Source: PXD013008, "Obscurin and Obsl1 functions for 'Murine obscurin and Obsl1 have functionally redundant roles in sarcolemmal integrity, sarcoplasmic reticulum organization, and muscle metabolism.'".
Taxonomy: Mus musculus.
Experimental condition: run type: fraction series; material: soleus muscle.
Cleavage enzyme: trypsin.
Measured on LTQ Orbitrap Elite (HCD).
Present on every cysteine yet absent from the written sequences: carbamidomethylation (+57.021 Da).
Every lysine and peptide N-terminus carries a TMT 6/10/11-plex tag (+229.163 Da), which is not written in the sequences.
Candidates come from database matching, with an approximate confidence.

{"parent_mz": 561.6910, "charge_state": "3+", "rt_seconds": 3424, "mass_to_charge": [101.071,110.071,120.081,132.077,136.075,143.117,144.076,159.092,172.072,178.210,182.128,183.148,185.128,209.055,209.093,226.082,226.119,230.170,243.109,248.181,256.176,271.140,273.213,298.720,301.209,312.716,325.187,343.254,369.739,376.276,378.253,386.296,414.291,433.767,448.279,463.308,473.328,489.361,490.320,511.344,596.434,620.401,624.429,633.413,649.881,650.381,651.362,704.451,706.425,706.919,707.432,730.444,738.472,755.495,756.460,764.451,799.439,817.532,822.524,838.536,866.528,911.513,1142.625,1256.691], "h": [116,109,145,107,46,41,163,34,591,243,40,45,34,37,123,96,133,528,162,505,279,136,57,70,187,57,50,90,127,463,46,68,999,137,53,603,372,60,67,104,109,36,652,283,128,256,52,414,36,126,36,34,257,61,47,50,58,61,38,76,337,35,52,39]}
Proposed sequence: ALPINQIAAVSK - 99%
Modified residues: only the fixed ones
Bonds covered: 10 of 11
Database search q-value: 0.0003
Specificity: one end was not made by the enzyme
Stretches of unproven order: A9-V10
Fragment ions: immonium Q 101.071; int IA 185.128; tag ion 230.170; int NQ 243.109; a1 273.213; b1 301.209; int PIN 325.187; y1 376.276; a2 386.296; b2 414.291; y2 463.308; b3 511.344; a4 596.434; b4 624.429; y4 633.413; y5 704.451; b5 738.472; y6 817.532; a6 838.536; b6 866.528